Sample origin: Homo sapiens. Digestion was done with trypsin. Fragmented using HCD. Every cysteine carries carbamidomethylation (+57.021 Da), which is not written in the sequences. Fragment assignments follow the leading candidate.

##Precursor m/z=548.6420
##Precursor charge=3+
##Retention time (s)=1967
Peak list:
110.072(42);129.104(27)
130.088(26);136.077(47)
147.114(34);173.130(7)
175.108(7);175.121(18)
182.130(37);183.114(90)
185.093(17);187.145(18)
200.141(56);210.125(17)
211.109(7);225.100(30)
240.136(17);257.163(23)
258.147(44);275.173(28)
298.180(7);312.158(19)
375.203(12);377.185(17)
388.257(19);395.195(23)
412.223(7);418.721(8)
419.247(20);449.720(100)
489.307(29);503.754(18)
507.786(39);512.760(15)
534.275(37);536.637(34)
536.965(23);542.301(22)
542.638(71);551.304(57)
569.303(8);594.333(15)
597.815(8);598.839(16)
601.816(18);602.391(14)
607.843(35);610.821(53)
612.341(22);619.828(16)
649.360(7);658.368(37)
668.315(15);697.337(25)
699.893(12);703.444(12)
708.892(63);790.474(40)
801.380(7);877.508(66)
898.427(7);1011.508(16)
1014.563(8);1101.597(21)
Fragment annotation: y1 +K = 147.11 | y2 +Q = 275.17 | y3 +I = 388.26 | y4 +T = 489.31 | y5 +L = 602.39 | y6 +T = 703.44 | y7 +S = 790.47 | y8 +S = 877.51 | y9 +H = 1014.56 | y9^2+ = 507.79 | y10 +S = 1101.60 | y10^2+ = 551.30 | y11^2+ +I = 607.84 | y12^2+ +T = 658.37 | y13^2+ +T = 708.89 | y1-18 = 129.10 | y1-17 = 130.09 | y2-18 = 257.16 | y2-17 = 258.15 | y10-18^2+ = 542.30 | y11-18^2+ = 598.84 | y12-18^2+ = 649.36 | y13-18^2+ = 699.89 | b2-18 = 210.13 | b2-17 = 211.11 | b3-17 = 312.16 | b4-18 = 412.22 | b6-18 = 612.34 | b7-18^2+ = 375.20 | b8-18^2+ = 418.72 | b10-18^2+ = 512.76 | b11-18^2+ = 569.30 | b12-18^2+ = 619.83 | a2 = 200.14 | prec-18^3+ = 542.64 | int. SH = 225.10 | immonium H = 110.07
Candidate: QVTTISHSSTLTIQK
ID confidence: 99%
Elemental formula: C70H122N20O25
Calculated mass: 1642.8890 Da
Precursor mass error: +9.2 ppm
Share of listed intensity explained: 59%
Protein match: Transcription initiation factor TFIID subunit 4B (TAF4B, Q92750)
Organism: Homo sapiens
Measured neutral mass: 1642.904 Da